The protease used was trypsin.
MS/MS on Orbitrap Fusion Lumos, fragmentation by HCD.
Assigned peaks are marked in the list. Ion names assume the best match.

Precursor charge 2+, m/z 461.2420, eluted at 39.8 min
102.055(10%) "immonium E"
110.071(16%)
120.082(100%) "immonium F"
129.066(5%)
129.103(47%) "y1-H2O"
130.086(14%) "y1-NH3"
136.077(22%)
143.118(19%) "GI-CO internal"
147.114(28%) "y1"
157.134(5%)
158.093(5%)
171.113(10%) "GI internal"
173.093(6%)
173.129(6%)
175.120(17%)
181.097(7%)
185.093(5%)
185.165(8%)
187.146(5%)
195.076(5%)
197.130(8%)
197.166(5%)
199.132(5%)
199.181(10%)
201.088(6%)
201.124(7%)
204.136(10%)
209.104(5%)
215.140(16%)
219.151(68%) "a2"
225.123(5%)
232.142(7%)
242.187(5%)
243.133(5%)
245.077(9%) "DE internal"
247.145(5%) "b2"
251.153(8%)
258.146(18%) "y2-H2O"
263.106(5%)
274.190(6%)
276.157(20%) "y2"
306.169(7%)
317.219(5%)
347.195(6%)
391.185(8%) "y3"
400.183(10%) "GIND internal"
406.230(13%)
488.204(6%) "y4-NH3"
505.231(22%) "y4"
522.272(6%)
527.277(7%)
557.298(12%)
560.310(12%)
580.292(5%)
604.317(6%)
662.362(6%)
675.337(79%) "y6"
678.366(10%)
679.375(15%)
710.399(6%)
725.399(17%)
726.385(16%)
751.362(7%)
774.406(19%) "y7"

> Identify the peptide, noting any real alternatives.
FVGINDEK, high, 99%